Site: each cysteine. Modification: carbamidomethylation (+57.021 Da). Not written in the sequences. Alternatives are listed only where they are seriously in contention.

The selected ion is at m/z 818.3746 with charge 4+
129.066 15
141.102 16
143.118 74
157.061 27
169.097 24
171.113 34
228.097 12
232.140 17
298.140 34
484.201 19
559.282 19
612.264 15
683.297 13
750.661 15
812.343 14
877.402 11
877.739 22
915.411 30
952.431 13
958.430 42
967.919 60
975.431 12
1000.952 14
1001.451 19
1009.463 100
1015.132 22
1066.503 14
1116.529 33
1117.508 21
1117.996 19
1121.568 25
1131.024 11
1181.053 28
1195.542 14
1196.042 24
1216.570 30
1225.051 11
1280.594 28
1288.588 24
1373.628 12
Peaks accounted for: 232.140 -> y2 +GR, 1009.463 -> y18^2, 1116.529 -> y20^2 +TL, 1181.053 -> y21^2 +E, 1216.570 -> y22^2 +A, 1280.594 -> y24^2 +GA, 1373.628 -> y26^2 +GE, 1015.132 -> y29^3 +PAE, 157.061 -> b2 +(ac)-GG, 228.097 -> b3 +A, 952.431 -> y17-NH3^2, 1000.952 -> y18-NH3^2, 129.066 -> a2, 298.140 -> internal PAE, 484.201 -> internal PAEGE, 1001.451 -> y18-NH3^2 iso1
Candidate sequences:
  (ac)-GGAPAEGEGAAETLPEASRAVENGCCTPKEGR (speculative, 35%)
Precursor neutral mass: 3269.469 Da

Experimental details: This sample is of Homo sapiens origin. Experimental condition: material: recombinant DNMT3A1 (1-427) in complex with H3Kc36me2 nucleosomes; treatment: EDC/sulfo-NHS cross-linking; extract: gel bands above DNMT3A1 1-427, tryptic digest. enzyme=trypsin. For these measurements the instrument was Orbitrap Fusion Lumos.